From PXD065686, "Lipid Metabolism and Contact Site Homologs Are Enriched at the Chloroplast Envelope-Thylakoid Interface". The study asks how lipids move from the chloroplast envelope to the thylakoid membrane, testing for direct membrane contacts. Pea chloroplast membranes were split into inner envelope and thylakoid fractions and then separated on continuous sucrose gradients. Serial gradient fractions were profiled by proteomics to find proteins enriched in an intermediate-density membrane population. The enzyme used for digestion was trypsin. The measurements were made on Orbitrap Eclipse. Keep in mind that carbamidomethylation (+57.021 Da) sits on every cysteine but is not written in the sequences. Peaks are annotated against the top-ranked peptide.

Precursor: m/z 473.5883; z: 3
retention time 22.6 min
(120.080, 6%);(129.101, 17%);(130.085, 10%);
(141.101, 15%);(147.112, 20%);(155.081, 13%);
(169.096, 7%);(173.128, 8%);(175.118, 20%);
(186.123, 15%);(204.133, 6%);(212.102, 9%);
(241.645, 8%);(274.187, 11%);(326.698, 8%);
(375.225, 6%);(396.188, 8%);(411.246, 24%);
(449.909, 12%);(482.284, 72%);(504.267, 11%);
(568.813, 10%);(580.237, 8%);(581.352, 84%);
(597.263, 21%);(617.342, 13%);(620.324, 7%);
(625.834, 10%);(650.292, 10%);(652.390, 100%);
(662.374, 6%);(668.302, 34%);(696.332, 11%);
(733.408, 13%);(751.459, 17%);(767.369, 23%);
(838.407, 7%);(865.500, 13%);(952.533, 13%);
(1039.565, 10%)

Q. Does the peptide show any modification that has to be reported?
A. Nope.

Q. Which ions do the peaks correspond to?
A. a2 = 141.101, int PG = 155.081, b2 = 169.096, y1 = 175.118, int PGG = 212.102, y4²⁺ = 241.645, y2 = 274.187, y6²⁺ = 326.698, int PGGPS = 396.188, y3 = 411.246, y14³⁺ = 449.909, y4 = 482.284, y11²⁺ = 568.813, y5 = 581.352, y13²⁺ = 625.834, b8-H2O = 650.292, y6 = 652.390, b8 = 668.302, y7 = 751.459, b9 = 767.369, b10 = 838.407, y8 = 865.500, y9 = 952.533, y10 = 1039.565

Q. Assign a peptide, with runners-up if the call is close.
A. APGGPSSNVAVAHVR
Probability correct: 0.99